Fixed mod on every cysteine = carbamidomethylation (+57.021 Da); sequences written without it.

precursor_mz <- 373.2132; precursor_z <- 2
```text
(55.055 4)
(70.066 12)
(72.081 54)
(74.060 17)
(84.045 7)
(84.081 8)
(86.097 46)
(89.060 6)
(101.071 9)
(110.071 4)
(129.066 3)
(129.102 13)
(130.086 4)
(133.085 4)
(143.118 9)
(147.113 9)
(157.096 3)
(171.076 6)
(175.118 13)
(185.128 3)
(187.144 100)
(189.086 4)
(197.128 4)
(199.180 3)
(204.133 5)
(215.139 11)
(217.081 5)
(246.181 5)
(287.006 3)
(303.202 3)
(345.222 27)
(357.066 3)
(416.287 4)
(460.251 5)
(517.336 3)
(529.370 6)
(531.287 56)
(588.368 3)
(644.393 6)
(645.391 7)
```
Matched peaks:
175.118  y1+ +R
345.222  y3+ +GL
460.251  y4+ +D
531.287  y5+ +A
215.139  b2+ +TI
197.128  b2-H2O+
74.060  a1+
187.144  a2+
185.128  internal IA
86.097  imm. L/I
Call: TIADGLR
Match confidence: 95%
Chemical formula: C31H56N10O11
Calculated mass: 744.4130 Da
Mass error: -1.5 ppm
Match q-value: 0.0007
Residues the ladder does not order: T1-I2, G5-L6

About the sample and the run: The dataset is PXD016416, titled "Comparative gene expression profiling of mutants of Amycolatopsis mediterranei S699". The sample derives from Amycolatopsis mediterranei S699. Experimental condition: material: cells. Protease for the digest: trypsin. Instrument used: Q Exactive.